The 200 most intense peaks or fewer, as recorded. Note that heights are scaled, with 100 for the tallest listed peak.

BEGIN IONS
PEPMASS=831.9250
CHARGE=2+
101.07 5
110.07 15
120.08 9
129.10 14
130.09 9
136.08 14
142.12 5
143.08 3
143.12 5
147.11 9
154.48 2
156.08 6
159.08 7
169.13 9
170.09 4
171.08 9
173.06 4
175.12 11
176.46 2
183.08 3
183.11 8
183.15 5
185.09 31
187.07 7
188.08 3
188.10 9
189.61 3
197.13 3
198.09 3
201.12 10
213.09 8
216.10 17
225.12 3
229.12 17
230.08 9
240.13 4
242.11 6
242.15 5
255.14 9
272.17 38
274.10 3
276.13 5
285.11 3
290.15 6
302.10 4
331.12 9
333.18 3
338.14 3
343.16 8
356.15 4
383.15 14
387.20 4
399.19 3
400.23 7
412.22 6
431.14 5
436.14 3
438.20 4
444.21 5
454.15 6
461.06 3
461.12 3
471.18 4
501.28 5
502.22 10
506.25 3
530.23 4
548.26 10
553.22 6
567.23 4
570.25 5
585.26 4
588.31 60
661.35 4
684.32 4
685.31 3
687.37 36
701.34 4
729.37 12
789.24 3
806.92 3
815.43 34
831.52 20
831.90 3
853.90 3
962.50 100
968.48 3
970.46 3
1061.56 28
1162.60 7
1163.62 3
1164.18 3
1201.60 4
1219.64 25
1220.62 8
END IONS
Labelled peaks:
101.07 → imm. Q
120.08 → imm. F
159.08 → TG internal
175.12 → y1
188.10 → NT-CO internal
198.09 → NT-H2O internal
201.12 → a2
216.10 → NT internal
229.12 → b2
230.08 → DN internal
255.14 → y2-NH3
272.17 → y2
276.13 → FQ internal
331.12 → DNT internal
343.16 → b3
400.23 → y3
444.21 → b4
501.28 → y4
585.26 → b6-NH3
588.31 → y5
684.32 → b7-NH3
687.37 → y6
701.34 → b7
815.43 → y7
962.50 → y8
1061.56 → y9
1162.60 → y10
1219.64 → y11
Likeliest peptide: IDNTGTVFQVSTQPR
Certainty: near certain, 99%
PTMs: none
Chemical formula: C71H115N21O25
Theoretical neutral mass: 1661.8373 Da
Mass error: -1.1 ppm
Share of listed intensity explained: 55%
Bond coverage: 13 of 14
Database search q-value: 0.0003

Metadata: The digestion used trypsin. Instrument for these spectra: Q Exactive. Peaks come from MaxQuant's processed lists, in which most multiply charged fragments are given as 1+.